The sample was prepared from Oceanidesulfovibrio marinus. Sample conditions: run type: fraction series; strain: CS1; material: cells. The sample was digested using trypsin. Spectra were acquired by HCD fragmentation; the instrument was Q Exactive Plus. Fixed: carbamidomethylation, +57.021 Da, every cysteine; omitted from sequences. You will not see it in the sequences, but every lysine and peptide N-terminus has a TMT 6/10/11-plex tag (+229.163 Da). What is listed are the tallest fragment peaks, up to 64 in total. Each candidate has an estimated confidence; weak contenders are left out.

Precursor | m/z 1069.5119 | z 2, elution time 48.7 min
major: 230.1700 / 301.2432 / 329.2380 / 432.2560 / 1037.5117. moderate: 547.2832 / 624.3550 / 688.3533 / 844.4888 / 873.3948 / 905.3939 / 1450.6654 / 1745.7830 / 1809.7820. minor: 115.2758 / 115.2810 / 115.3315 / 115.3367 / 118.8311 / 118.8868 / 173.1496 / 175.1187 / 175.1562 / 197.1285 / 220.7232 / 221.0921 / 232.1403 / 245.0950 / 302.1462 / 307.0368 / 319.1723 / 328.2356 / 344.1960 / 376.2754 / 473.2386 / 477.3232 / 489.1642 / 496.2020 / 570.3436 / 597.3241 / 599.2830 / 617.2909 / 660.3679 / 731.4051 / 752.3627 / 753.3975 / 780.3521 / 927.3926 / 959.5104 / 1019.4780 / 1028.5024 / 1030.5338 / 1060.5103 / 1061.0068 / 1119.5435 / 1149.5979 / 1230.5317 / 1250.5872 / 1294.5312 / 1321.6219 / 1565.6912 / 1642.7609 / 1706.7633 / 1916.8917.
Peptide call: VPM(ox)DEAMCDIALDLSGR
How sure: 0.98
Elemental formula: C85[13C]4H149N22[15N]O31S3 | Mass error: +1.7 ppm | Share of listed intensity explained: 88% | Bonds covered: 15 of 16 | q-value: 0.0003 | Protein's organism: Oceanidesulfovibrio marinus | Neutral mass: 2137.009 Da | Order taken from the database: P2-M3
Peak identities:
175.12 y1
230.17 cleaved tag
232.14 y2
245.10 int(PM(ox))
301.24 a1
302.15 y3-NH3
319.17 y3
329.24 b1
432.26 y4
489.16 int(PM(ox)DE)
547.28 y5
624.36 b4-CH4SO
660.37 y6
688.35 b4
731.41 y7
753.40 b5-CH4SO
844.49 y8
873.39 y16-CH4SO 2+
905.39 y16 2+
959.51 y9
1019.48 b7
1037.51 precursor-CH4SO 2+
1060.51 precursor-H2O 2+
1061.01 precursor-H2O 2+ iso1
1119.54 y10
1230.53 b9-CH4SO
1250.59 y11
1294.53 b9
1321.62 y12
1450.67 y13
1565.69 y14
1642.76 b13-CH4SO
1706.76 b13
1745.78 y16-CH4SO
1809.78 y16